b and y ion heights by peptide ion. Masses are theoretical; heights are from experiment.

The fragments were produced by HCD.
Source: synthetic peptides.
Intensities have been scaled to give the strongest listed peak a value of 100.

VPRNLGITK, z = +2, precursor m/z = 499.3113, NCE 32
147.1128 ... 54% <y1>
197.1284 ... 2% <b2>
248.1605 ... 83% <y2>
290.6819 ... 1% <b5 2+>
319.1927 ... 9% <b6 2+>
353.2296 ... 4% <b3>
361.2445 ... 4% <y3>
375.7347 ... 3% <b7 2+>
401.2507 ... 2% <y7 2+>
418.2660 ... 6% <y4>
426.2585 ... 8% <b8 2+>
449.7771 ... 53% <y8 2+>
467.2725 ... 2% <b4>
531.3501 ... 1% <y5>
580.3566 ... 7% <b5>
637.3780 ... 63% <b6>
645.3930 ... 3% <y6>
750.4621 ... 100% <b7>
801.4941 ... 4% <y7>
851.5098 ... 32% <b8>
898.5469 ... 14% <y8>

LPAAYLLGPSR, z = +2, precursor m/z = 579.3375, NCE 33
175.1190 ... 21% <y1>
211.1441 ... 42% <b2>
282.1812 ... 25% <b3>
353.2183 ... 19% <b4>
359.2037 ... 15% <y3>
416.2252 ... 73% <y4>
516.2817 ... 35% <b5>
522.7955 ... 100% <y10 2+>
529.3093 ... 63% <y5>
629.3657 ... 23% <b6>
642.3933 ... 59% <y6>
805.4567 ... 70% <y7>
876.4938 ... 65% <y8>
947.5309 ... 91% <y9>
1044.5836 ... 23% <y10>

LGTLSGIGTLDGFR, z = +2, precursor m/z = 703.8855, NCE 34
171.1128 ... 17% <b2>
175.1190 ... 15% <y1>
272.1605 ... 52% <b3>
379.2088 ... 77% <y3>
385.2445 ... 2% <b4>
472.2766 ... 3% <b5>
494.2358 ... 9% <y4>
511.7669 ... 1% <y10 2+>
529.2980 ... 4% <b6>
568.3090 ... 2% <y11 2+>
607.3198 ... 10% <y5>
642.3821 ... 1% <b7>
708.3675 ... 14% <y6>
765.3890 ... 96% <y7>
878.4730 ... 20% <y8>
935.4945 ... 66% <y9>
1022.5266 ... 100% <y10>
1135.6106 ... 15% <y11>
1236.6583 ... 3% <y12>
1293.6797 ... 6% <y13>

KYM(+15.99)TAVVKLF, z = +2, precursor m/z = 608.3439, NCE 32
166.0863 ... 21% <y1>
279.1703 ... 40% <y2>
292.1656 ... 6% <b2>
407.2653 ... 22% <y3>
439.2010 ... 7% <b3>
469.2624 ... 3% <b8 2+>
506.3337 ... 7% <y4>
525.8044 ... 42% <b9 2+>
540.2487 ... 3% <b4>
611.2858 ... 19% <b5>
710.3542 ... 60% <b6>
777.4869 ... 5% <y7>
809.4226 ... 100% <b7>
924.5223 ... 3% <y8>
937.5176 ... 27% <b8>

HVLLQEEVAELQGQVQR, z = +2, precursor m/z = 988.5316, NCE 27
175.1190 ... 25% <y1>
237.1346 ... 91% <b2>
303.1775 ... 16% <y2>
350.2187 ... 33% <b3>
463.3027 ... 40% <b4>
587.3260 ... 34% <y5>
591.3613 ... 33% <b5>
715.3846 ... 29% <y6>
720.4039 ... 24% <b6>
828.4686 ... 26% <y7>
849.4465 ... 23% <b7>
948.5149 ... 33% <b8>
957.5112 ... 33% <y8>
1019.5520 ... 28% <b9>
1028.5483 ... 52% <y9>
1127.6167 ... 19% <y10>
1148.5946 ... 23% <b10>
1256.6593 ... 24% <y11>
1261.6787 ... 19% <b11>
1385.7019 ... 47% <y12>
1389.7373 ... 17% <b12>
1446.7587 ... 10% <b13>
1513.7605 ... 42% <y13>
1626.8446 ... 40% <y14>
1739.9286 ... 100% <y15>
1838.9971 ... 14% <y16>

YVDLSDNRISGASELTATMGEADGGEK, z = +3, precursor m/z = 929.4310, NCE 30
147.1128 ... 8% <y1>
263.1390 ... 34% <b2>
333.1768 ... 6% <y3>
378.1660 ... 47% <b3>
390.1983 ... 46% <y4>
505.2253 ... 21% <y5>
576.2624 ... 35% <y6>
689.8335 ... 5% <b13 2+>
705.3050 ... 15% <y7>
754.3548 ... 16% <b14 2+>
762.3264 ... 100% <y8>
861.4207 ... 6% <b16 2+>
893.3669 ... 52% <y9>
896.9392 ... 22% <b17 2+>
963.4531 ... 15% <b8>
994.4146 ... 75% <y10>
1047.4921 ... 19% <y21 2+>
1065.4517 ... 52% <y11>
1076.5371 ... 17% <b9>
1148.5215 ... 28% <y23 2+>
1163.5691 ... 14% <b10>
1166.4994 ... 53% <y12>
1205.0636 ... 5% <y24 2+>
1227.5581 ... 7% <b24 2+>
1262.5770 ... 42% <y25 2+>
1279.5835 ... 17% <y13>
1291.6277 ... 15% <b12>
1507.7023 ... 20% <b14>

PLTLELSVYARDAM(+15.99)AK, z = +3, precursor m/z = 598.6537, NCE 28
147.1128 ... 10% <y1>
211.1441 ... 34% <b2>
218.1499 ... 3% <y2>
312.1918 ... 14% <b3>
425.2758 ... 3% <b4>
436.2224 ... 4% <y4>
471.2291 ... 2% <y8 2+>
520.7633 ... 2% <y9 2+>
554.3184 ... 3% <b5>
564.2793 ... 9% <y10 2+>
620.8214 ... 15% <y11 2+>
685.3427 ... 24% <y12 2+>
741.8847 ... 25% <y13 2+>
778.3876 ... 3% <y7>
792.4085 ... 100% <y14 2+>
848.9506 ... 25% <y15 2+>
1127.5514 ... 3% <y10>

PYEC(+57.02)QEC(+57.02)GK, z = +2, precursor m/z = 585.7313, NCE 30
147.1128 ... 22% <y1>
204.1343 ... 18% <y2>
261.1234 ... 42% <b2>
364.1649 ... 35% <y3>
390.1660 ... 28% <b3>
391.1520 ... 17% <y6 2+>
781.2968 ... 50% <y6>
910.3394 ... 100% <y7>
1073.4027 ... 62% <y8>

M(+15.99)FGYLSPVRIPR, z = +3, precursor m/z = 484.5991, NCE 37
175.1190 ... 53% <y1>
272.1717 ... 17% <y2>
295.1111 ... 11% <b2>
352.1326 ... 8% <b3>
369.2427 ... 36% <y6 2+>
385.2558 ... 10% <y3>
412.7587 ... 51% <y7 2+>
469.3007 ... 71% <y8 2+>
550.8324 ... 44% <y9 2+>
579.3431 ... 100% <y10 2+>
652.8773 ... 32% <y11 2+>
737.4781 ... 11% <y6>
824.5101 ... 10% <y7>

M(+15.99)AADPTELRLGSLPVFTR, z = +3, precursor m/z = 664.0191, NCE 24
175.1190 ... 2% <y1>
219.0798 ... 33% <b2>
290.1169 ... 14% <b3>
310.1818 ... 3% <y5 2+>
405.1439 ... 25% <b4>
619.3562 ... 8% <y5>
629.8851 ... 10% <y11 2+>
686.3505 ... 2% <b13 2+>
694.4064 ... 3% <y12 2+>
744.9303 ... 5% <y13 2+>
793.4567 ... 100% <y14 2+>
850.9702 ... 60% <y15 2+>
876.4938 ... 2% <y8>
886.4887 ... 64% <y16 2+>
922.0073 ... 11% <y17 2+>
989.5778 ... 2% <y9>

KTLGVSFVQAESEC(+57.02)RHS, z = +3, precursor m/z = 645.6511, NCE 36
106.0499 ... 13% <y1>
230.1499 ... 24% <b2>
243.1088 ... 31% <y2>
280.1239 ... 10% <y4 2+>
293.6816 ... 4% <b6 2+>
343.2340 ... 24% <b3>
344.6452 ... 7% <y5 2+>
367.2158 ... 2% <b7 2+>
388.1612 ... 27% <y6 2+>
399.2099 ... 17% <y3>
400.2554 ... 6% <b4>
416.7500 ... 7% <b8 2+>
452.6825 ... 10% <y7 2+>
480.7793 ... 2% <b9 2+>
488.2011 ... 16% <y8 2+>
499.3239 ... 31% <b5>
516.2979 ... 4% <b10 2+>
552.2303 ... 16% <y9 2+>
559.2405 ... 55% <y4>
586.3559 ... 34% <b6>
601.7646 ... 14% <y10 2+>
675.2988 ... 9% <y11 2+>
688.2831 ... 29% <y5>
718.8148 ... 20% <y12 2+>
733.4243 ... 77% <b7>
768.3490 ... 5% <y13 2+>
775.3152 ... 100% <y6>
796.8597 ... 18% <y14 2+>
832.4927 ... 40% <b8>
846.9223 ... 3% <b15 2+>
853.4017 ... 17% <y15 2+>
903.9256 ... 9% <y16 2+>
904.3577 ... 64% <y7>
975.3949 ... 93% <y8>
1031.5884 ... 5% <b10>
1103.4535 ... 53% <y9>
1202.5219 ... 18% <y10>
1349.5903 ... 2% <y11>

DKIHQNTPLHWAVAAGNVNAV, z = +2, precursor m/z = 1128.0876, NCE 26
494.2722 ... 15% <b4>
644.3362 ... 21% <y7>
715.3734 ... 26% <y8>
721.3704 ... 14% <b12 2+>
806.4232 ... 23% <b14 2+>
837.4213 ... 21% <b7>
841.9417 ... 38% <b15 2+>
927.4739 ... 54% <b17 2+>
949.9846 ... 18% <y18 2+>
977.0081 ... 100% <b18 2+>
1034.0295 ... 52% <b19 2+>
1069.5481 ... 87% <b20 2+>
1070.5741 ... 27% <y20 2+>

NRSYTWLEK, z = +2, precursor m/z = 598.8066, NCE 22
147.1128 ... 76% <y1>
271.1513 ... 9% <b2>
276.1554 ... 91% <y2>
389.2395 ... 31% <y3>
404.6905 ... 10% <b6 2+>
461.2325 ... 19% <b7 2+>
521.2466 ... 5% <b4>
525.7538 ... 18% <b8 2+>
575.3188 ... 14% <y4>
622.2944 ... 24% <b5>
808.3737 ... 58% <b6>
921.4577 ... 98% <b7>
926.4618 ... 16% <y7>
1050.5004 ... 100% <b8>

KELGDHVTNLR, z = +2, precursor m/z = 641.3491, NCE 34
175.1190 ... 100% <y1>
258.1448 ... 10% <b2>
288.2030 ... 6% <y2>
370.2141 ... 13% <y6 2+>
371.2289 ... 10% <b3>
402.2459 ... 8% <y3>
428.2504 ... 3% <b4>
456.2383 ... 17% <y8 2+>
503.2936 ... 31% <y4>
512.7803 ... 73% <y9 2+>
543.2773 ... 16% <b5>
577.3016 ... 28% <y10 2+>
602.3621 ... 30% <y5>
680.3362 ... 7% <b6>
739.4210 ... 60% <y6>
779.4046 ... 4% <b7>
854.4479 ... 12% <y7>
911.4694 ... 47% <y8>
1024.5535 ... 32% <y9>
1153.5961 ... 22% <y10>